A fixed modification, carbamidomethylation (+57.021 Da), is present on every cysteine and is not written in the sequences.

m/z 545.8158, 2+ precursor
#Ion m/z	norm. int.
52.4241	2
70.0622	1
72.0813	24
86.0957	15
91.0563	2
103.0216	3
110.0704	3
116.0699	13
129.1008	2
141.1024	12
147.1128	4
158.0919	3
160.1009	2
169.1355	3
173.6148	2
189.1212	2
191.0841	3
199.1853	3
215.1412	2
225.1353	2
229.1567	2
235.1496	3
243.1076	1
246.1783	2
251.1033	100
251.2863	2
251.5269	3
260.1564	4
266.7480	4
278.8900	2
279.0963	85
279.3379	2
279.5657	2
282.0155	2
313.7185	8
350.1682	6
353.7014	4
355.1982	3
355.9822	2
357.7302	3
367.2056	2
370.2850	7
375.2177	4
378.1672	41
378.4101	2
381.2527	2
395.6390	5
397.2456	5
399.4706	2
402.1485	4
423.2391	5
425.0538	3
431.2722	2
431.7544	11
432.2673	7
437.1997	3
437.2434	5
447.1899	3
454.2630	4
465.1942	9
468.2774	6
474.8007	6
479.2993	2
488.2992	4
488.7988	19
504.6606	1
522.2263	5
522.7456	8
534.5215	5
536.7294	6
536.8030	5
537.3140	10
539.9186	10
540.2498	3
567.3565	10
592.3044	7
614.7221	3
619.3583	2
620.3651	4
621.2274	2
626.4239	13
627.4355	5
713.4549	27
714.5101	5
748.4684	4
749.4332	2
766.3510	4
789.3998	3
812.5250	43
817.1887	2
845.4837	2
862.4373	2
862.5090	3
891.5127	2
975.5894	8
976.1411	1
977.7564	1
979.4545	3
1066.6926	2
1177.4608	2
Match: DYVSPVAIVK 0.85
Precursor error: +9.2 ppm; Explained intensity: 57%; Bond coverage: 6 of 9; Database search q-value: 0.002; Neutral mass: 1089.617 Da
Peak labels:
72.0813,Imm-V
86.0957,Imm-L/I
129.1008,y1-H2O
147.1128,y1
229.1567,y2-NH3
246.1783,y2
251.1033,a2
279.0963,b2
313.7185,y6²⁺
350.1682,a3
355.1982,int. SPVA
378.1672,b3
381.2527,int. PVAI
437.1997,a4
447.1899,b4-H2O
465.1942,b4
479.2993,y9-H2O²⁺
488.2992,y9²⁺
536.8030,p-H2O²⁺
626.4239,y6
713.4549,y7
812.5250,y8
975.5894,y9

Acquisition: The sample was digested using trypsin. Fragmentation mode: CID.